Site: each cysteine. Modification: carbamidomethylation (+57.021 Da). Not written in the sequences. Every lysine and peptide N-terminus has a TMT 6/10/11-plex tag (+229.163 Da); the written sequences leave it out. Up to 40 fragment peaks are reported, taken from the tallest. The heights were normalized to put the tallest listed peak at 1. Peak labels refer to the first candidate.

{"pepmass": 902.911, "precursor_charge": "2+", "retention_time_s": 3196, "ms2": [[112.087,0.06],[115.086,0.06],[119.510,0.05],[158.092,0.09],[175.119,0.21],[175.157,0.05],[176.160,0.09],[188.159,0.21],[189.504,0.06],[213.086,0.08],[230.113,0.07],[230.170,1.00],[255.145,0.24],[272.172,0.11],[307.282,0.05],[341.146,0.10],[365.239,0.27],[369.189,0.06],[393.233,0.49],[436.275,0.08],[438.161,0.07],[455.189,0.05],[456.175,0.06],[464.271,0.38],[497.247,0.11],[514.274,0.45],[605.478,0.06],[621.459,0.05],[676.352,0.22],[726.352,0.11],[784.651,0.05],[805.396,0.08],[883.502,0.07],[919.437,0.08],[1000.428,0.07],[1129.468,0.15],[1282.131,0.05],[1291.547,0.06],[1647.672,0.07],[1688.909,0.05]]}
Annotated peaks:
ion	m/z
y1	175.119
y2	272.172
y4	514.274
y6	726.352
y8	1000.428
y9	1129.468
b1	393.233
b2	464.271
b4	676.352
b5	805.396
b6	919.437
b9	1291.547
y1-NH3	158.092
y2-NH3	255.145
y3-NH3	369.189
y4-NH3	497.247
a1	365.239
a2	436.275
internal PD	213.086
internal PDQ	341.146
internal PDQN	455.189
internal PDEN	456.175
Imm-R-NH3	112.087
tag ion	230.170
Shortlist: {"YAPDENCPDQNPR": "very high"}
Matched intensity: 81% | Bond coverage: 9 of 12 | Protein match: Cell surface hyaluronidase CEMIP2 (CEMIP2, Q9UHN6) | Protein positions: 107-119

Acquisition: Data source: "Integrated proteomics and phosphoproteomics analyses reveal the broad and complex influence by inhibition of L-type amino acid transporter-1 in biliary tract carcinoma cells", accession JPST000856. Taxon: Homo sapiens. Sample details: strain: KKU-213; material: biliary tract cancer cells; extract: whole proteome. The sample was digested using trypsin. Spectrometer: Q Exactive.